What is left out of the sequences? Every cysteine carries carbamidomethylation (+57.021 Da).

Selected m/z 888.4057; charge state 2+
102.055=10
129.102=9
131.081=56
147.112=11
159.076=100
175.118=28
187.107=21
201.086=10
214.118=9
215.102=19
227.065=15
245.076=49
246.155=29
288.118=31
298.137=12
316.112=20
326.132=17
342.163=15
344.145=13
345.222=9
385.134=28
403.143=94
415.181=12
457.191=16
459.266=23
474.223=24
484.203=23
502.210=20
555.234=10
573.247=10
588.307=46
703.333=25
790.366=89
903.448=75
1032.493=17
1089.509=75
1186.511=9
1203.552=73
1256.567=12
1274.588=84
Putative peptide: SAEDVANGELSDENVAR (99%)
Mods: none
Monoisotopic mass: 1774.7969 Da
Precursor error: -0.1 ppm
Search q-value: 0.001
Observed mass: 1774.797 Da
Annotated peaks: 175.118 is y1, 246.155 is y2, 345.222 is y3, 459.266 is y4, 588.307 is y5, 703.333 is y6, 790.366 is y7, 903.448 is y8, 1032.493 is y9, 1089.509 is y10, 1203.552 is y11, 1274.588 is y12, 159.076 is b2, 288.118 is b3, 403.143 is b4, 502.210 is b5, 573.247 is b6, 385.134 is b4-H2O, 484.203 is b5-H2O, 555.234 is b6-H2O, 131.081 is a2, 187.107 is internal DV-CO, 201.086 is internal AE, 214.118 is internal NV, 215.102 is internal DV, 227.065 is internal ED-H2O, 245.076 is internal ED, 316.112 is internal AED, 326.132 is internal EDV-H2O, 344.145 is internal EDV, 415.181 is internal AEDV, 102.055 is imm(E)

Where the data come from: Protease for the digest: trypsin. Measurements were performed with Q Exactive as the instrument. The peak lists were processed by MaxQuant, which moves fragments of known charge to their 1+ m/z.